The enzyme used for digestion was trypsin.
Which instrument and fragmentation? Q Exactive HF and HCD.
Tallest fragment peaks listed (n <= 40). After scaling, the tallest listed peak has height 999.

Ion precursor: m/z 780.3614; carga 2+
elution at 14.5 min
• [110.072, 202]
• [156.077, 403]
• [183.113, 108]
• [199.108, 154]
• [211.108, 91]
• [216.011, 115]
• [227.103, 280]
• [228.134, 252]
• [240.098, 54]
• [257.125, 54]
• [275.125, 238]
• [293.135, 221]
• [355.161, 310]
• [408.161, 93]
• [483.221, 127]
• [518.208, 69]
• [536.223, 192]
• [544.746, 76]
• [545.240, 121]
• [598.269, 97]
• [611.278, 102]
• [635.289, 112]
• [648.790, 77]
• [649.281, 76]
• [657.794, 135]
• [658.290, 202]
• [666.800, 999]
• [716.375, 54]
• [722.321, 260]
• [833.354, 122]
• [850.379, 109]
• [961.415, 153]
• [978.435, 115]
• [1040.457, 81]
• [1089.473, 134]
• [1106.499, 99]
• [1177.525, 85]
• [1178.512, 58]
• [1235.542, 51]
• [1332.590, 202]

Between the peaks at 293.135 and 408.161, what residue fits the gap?
The gap equals 115.026 and corresponds to aspartate (D), which has a residue mass of 115.027.

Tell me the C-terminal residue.
Residue: histidine (H).

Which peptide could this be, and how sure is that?
LNPEQQQSVQDHH
Confidence in the match: confident, 99%

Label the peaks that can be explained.
666.800 y11++
156.077 y1+
355.161 internal-PEQ
227.103 internal-PE
722.321 y6+
228.134 b2+
275.125 y2-H2O+
293.135 y2+
110.072 imm H
658.290 y11-NH3++
1332.590 y11+
536.223 y4+
199.108 internal-PE-CO
961.415 y8-NH3+
657.794 y11-H2O++
1089.473 y9-NH3+
483.221 internal-PEQQ
833.354 y7-NH3+
545.240 y9-NH3++
978.435 y8+
635.289 y5+
850.379 y7+
611.278 internal-PEQQQ
1106.499 y9+
408.161 y3+
211.108 b2-NH3+
544.746 y9-H2O++
518.208 y4-H2O+
257.125 internal-QQ
1235.542 y10+

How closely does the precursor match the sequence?
Expected m/z 780.3635; deviation -2.7 ppm.

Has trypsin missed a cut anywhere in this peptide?
Zero missed sites.

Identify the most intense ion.
The signal at m/z 666.800 corresponds to y11++, namely the last 11 residues (PEQQQSVQDHH), charge 2+.